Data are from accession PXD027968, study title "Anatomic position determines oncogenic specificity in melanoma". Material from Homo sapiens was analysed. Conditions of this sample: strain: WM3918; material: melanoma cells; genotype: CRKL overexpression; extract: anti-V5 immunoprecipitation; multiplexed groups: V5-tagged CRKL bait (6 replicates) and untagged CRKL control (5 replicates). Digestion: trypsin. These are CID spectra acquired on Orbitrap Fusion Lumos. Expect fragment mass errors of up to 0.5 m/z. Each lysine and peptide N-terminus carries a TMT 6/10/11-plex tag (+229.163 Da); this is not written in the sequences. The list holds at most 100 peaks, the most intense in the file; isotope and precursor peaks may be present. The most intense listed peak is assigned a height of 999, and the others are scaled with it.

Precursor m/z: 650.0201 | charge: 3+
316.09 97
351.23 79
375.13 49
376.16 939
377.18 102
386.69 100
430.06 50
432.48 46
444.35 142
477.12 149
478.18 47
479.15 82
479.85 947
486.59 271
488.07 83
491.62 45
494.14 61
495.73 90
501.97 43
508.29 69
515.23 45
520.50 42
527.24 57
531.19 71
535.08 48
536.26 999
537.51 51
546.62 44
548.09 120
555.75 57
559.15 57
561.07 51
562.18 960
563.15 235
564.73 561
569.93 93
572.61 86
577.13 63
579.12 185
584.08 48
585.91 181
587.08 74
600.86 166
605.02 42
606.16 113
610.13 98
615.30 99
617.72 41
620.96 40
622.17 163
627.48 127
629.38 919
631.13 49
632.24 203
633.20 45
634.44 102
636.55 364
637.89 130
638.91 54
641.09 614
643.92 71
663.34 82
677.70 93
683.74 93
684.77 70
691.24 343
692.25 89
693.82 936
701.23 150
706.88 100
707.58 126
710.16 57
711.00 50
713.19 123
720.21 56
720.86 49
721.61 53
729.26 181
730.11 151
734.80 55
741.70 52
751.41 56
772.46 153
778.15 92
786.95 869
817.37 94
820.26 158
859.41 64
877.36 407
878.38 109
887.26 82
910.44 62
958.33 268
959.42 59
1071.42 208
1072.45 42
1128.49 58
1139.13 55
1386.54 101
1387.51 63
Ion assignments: 376.16 = y1 +K; 562.18 = y2 +W; 691.24 = y3 +E; 820.26 = y4 +E; 877.36 = y5 +G; 495.73 = y6(2+) +L; 701.23 = b5; 887.26 = b7 +AD; 444.35 = b7(2+); 958.33 = b8 +A; 479.85 = b8(2+); 1071.42 = b9 +L; 536.26 = b9(2+); 1128.49 = b10 +G; 564.73 = b10(2+); 629.38 = b11(2+) +E; 1386.54 = b12 +E; 693.82 = b12(2+); 786.95 = b13(2+) +W; 615.30 = y9-H2O(2+); 527.24 = b9-H2O(2+); 555.75 = b10-H2O(2+); 377.18 = y1 M+1; 563.15 = y2 M+1; 692.25 = y3 M+1; 878.38 = y5 M+1; 959.42 = b8 M+1; 1072.45 = b9 M+1; 1387.51 = b12 M+1
Candidates:
#1 ATEVAADALGEEWK [0.99]
PTMs: only the fixed ones; Elemental formula: C81[13C]8H140N18[15N]2O28; Calculated mass: 1947.0355 Da; Precursor mass error: +1.5 ppm; Share of listed intensity explained: 59%; Bonds covered: 8 of 13; Protein match: Small ribosomal subunit protein eS6 (RPS6, P62753); Protein positions: 33-46; Measured neutral mass: 1947.038 Da; Residues whose order the peaks leave open: A1-A5, A6-D7